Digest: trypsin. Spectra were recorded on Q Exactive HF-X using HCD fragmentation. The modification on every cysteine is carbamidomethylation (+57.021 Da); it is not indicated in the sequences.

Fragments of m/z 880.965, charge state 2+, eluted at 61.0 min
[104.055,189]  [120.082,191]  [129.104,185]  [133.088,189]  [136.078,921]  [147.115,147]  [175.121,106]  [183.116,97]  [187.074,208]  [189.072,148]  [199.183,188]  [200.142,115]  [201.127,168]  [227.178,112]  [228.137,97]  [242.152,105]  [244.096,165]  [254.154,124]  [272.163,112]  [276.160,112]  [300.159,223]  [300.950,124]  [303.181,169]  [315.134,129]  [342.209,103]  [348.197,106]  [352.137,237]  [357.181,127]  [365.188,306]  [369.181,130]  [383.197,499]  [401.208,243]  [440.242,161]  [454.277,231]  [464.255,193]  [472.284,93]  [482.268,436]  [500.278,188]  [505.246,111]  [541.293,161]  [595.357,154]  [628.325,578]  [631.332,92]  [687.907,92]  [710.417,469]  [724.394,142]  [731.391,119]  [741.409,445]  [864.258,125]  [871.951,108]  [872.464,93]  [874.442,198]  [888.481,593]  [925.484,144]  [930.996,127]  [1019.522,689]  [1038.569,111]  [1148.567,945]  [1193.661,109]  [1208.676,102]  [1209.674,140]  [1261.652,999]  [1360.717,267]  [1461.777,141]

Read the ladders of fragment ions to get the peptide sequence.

The precursor has m/z 880.965 and charge 2+, which gives a neutral mass of 1759.915 Da.

y ions, from the C-terminus, starting at water plus a proton (19.018):
y1 175.121: +156.103 = R
y(n) 303.181: +128.060 = a mass that would fit Q, or A + G
y(n) 440.242: +137.061 = H
y(n) 541.293: +101.051 = T
y(n) 628.325: +87.032 = S
y(n) 741.409: +113.084 = L/I
y(n) 888.481: +147.072 = F
y(n) 1019.522: +131.041 = M
y(n) 1148.567: +129.045 = E
y(n) 1261.652: +113.085 = L/I
y(n) 1360.717: +99.065 = V
y(n) 1461.777: +101.060 = T
From the last y ion to the whole peptide (MH+): 299.15 = a mass that would fit L/I + W

In the b series, reading runs from the N-terminus and begins at a proton (1.007):
b(n) 187.074: +186.067 = a mass that would fit W, or A + D, or E + G
b(n) 300.159: +113.085 = L/I
b(n) 401.208: +101.049 = T
b(n) 500.278: +99.070 = V

Reading, N- to C-terminus: [gap 186.067]LTVLEMFLSTH[gap 128.060]R (unresolved stretches are given as masses). L is written for L/I.

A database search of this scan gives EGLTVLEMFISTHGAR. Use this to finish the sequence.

186.067 = EG (calculated 186.064)
128.060 = GA (calculated 128.059)
Whole peptide: calculated 1759.893 Da, measured 1759.915.

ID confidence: 99%
Fragment annotation: 104.055 (immonium M), 120.082 (immonium F), 175.121 (y1+), 183.116 (internal-TV-H2O), 187.074 (b2+), 201.127 (internal-TV), 272.163 (a3+), 300.159 (b3+), 303.181 (y3+), 342.209 (internal-VLE), 348.197 (internal-FIS), 383.197 (b4-H2O+), 401.208 (b4+), 440.242 (y4+), 472.284 (a5+), 482.268 (b5-H2O+), 500.278 (b5+), 541.293 (y5+), 595.357 (b6-H2O+), 628.325 (y6+), 631.332 (y11++), 724.394 (b7-H2O+), 731.391 (y13++), 741.409 (y7+), 888.481 (y8+), 1019.522 (y9+), 1148.567 (y10+), 1261.652 (y11+), 1360.717 (y12+), 1461.777 (y13+)